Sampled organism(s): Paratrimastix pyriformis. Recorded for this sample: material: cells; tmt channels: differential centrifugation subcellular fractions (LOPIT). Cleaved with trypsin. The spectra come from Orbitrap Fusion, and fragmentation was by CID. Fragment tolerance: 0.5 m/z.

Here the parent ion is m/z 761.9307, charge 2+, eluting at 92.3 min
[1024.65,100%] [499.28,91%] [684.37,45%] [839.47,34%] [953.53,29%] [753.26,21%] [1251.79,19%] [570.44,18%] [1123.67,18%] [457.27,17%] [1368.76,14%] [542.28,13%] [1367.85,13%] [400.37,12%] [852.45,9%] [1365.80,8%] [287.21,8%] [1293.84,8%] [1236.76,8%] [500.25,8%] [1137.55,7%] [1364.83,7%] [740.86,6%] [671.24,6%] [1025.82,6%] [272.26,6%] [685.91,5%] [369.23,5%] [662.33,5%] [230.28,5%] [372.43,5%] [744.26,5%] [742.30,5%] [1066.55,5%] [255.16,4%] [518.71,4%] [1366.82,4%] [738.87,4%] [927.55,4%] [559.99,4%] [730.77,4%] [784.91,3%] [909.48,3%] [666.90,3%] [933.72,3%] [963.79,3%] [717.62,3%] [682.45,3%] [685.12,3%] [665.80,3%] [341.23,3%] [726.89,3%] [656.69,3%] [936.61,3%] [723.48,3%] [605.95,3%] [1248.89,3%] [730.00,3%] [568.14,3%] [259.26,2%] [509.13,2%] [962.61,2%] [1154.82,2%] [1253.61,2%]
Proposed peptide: [TMT6plex]-GLGINPAGDINPR
Estimated probability: 0.99
Mods: a TMT 6/10/11-plex tag on the N-terminus | Calculated mass: 1521.8466 Da | Mass error: +0.1 ppm | Share of listed intensity explained: 76% | Bond coverage: 11 of 12 | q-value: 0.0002 | From protein: signal-recognition-particle GTPase (PAPYR_2106, A0ABQ8UQT5) | Position in protein: 437-449 | Organism: Paratrimastix pyriformis | Precursor neutral mass: 1521.847 Da
Peak identities: 272.26 = y2; 499.28 = y4; 671.24 = y6; 742.30 = y7; 839.47 = y8; 953.53 = y9; 1066.55 = y10; 1123.67 = y11; 1236.76 = y12; 287.21 = b1; 400.37 = b2; 457.27 = b3; 570.44 = b4; 684.37 = b5; 852.45 = b7; 909.48 = b8; 1024.65 = b9; 1137.55 = b10; 1251.79 = b11; 255.16 = y2-NH3; 369.23 = y3-NH3; 936.61 = y9-NH3; 259.26 = a1; 372.43 = a2; 542.28 = a4; 753.26 = parent-H2O++; 500.25 = y4 iso1; 1025.82 = b9 iso1